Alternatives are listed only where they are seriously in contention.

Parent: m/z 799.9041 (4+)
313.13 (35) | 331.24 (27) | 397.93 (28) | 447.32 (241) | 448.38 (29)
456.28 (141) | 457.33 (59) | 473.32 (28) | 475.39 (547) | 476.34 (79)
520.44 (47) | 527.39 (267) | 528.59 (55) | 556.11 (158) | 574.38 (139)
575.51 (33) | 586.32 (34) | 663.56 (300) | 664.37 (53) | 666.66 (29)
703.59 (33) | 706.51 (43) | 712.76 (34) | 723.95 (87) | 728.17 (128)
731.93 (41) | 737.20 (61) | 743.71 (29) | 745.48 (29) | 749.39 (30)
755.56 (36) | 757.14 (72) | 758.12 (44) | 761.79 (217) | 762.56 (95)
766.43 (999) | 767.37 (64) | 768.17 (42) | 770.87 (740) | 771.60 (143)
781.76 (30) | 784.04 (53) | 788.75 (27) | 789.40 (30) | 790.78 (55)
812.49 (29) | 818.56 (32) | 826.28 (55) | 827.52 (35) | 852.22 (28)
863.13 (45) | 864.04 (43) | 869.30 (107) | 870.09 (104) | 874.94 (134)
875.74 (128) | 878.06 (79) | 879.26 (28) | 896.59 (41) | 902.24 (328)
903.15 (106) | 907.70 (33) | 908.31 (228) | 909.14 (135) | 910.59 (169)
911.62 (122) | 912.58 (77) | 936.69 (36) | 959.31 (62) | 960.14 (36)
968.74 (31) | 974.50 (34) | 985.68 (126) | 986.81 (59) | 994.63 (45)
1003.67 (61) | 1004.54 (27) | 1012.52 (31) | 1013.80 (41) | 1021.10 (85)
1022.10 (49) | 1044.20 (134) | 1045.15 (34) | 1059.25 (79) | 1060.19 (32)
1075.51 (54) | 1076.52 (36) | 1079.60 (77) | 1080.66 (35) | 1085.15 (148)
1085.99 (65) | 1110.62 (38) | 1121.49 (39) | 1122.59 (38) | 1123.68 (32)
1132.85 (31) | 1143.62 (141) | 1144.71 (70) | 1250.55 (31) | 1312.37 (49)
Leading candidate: (+229.16)-TPVPSTVQANTFEFADAEEDDEVK(+229.16)V (prob. 0.99)
Modified residues: a TMT 6/10/11-plex tag on the N-terminus and a TMT 6/10/11-plex tag on K24 | Chemical formula: C135[13C]8H220N30[15N]2O50 | Calculated mass: 3195.5865 Da | Precursor error: +0.2 ppm | Explained intensity: 28% | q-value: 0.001 | Taxon: Homo sapiens | Order taken from the database: P2-V3, P4-T6, N10-T11, E13-F14, D16-D20, K24-V25
Peak annotations: [(475.39, "y2"), (663.56, "b11++"), (527.39, "b3"), (910.59, "b15++"), (556.11, "b9++"), (456.28, "b7++"), (1143.62, "y18++"), (574.38, "y3"), (874.94, "b14++"), (1044.20, "y16++"), (728.17, "b12-H2O++"), (476.34, "y2 13C"), (1079.60, "y17++"), (863.13, "y13++"), (1110.62, "b9"), (703.59, "y4"), (575.51, "y3 13C"), (818.56, "y5"), (812.49, "b6"), (331.24, "b1")]

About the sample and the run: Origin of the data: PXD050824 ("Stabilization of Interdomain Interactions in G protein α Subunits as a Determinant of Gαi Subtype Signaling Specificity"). The sample was sourced from Homo sapiens. enzyme=trypsin. Mass spectrometer Orbitrap Fusion, fragmentation CID. The fragment scans are low resolution (about ±0.5 m/z).